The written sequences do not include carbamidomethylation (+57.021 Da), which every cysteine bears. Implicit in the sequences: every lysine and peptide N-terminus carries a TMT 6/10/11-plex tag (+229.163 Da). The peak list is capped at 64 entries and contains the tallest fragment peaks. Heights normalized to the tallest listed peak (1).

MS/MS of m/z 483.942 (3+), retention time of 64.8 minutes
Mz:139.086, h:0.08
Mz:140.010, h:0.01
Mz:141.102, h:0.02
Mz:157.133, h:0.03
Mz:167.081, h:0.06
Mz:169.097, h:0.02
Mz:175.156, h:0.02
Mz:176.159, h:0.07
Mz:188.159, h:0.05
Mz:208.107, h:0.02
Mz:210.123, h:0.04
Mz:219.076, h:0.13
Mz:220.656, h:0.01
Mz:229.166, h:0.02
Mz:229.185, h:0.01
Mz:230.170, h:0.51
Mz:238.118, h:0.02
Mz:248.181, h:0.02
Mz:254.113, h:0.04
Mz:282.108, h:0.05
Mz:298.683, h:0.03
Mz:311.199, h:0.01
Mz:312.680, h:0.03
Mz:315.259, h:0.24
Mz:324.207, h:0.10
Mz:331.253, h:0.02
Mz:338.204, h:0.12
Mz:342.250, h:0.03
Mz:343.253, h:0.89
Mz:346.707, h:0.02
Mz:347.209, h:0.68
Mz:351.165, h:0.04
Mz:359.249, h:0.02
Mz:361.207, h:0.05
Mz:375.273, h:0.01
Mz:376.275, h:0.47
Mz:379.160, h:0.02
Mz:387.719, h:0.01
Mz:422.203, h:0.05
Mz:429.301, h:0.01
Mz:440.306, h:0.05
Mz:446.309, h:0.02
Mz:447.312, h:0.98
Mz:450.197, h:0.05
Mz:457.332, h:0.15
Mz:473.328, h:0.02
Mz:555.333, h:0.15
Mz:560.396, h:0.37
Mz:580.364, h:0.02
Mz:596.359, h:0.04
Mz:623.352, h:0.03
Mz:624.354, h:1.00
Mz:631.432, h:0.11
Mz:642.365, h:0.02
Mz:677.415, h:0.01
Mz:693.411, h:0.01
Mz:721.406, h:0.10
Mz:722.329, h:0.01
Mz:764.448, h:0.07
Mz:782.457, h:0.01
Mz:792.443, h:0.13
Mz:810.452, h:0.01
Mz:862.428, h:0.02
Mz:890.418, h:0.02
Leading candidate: LPDS(+79.97)PALAK, secure
PTMs: phosphorylation on S4
Calculated monoisotopic mass: 1448.8046 Da
Explained intensity: 68%
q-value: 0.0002
Stretches of unproven order: none
Labelled peaks: [(141.102, "internal-PA-CO"), (169.097, "internal-PA"), (230.170, "intact tag"), (315.259, "a1"), (343.253, "b1"), (359.249, "y1-NH3"), (376.275, "y1"), (429.301, "y2-H2O"), (440.306, "b2"), (447.312, "y2"), (555.333, "b3"), (560.396, "y3"), (624.354, "b4-H3PO4"), (631.432, "y4"), (721.406, "b5-H3PO4"), (722.329, "b4"), (792.443, "b6-H3PO4"), (862.428, "a6"), (890.418, "b6")]

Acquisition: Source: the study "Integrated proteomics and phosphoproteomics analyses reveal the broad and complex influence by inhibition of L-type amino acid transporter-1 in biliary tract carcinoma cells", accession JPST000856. Species: Homo sapiens. Sample details: strain: KKU-213; material: biliary tract cancer cells; extract: IMAC phosphopeptide enrichment. The proteins underwent trypsin digestion. The mass spectrometer was Q Exactive.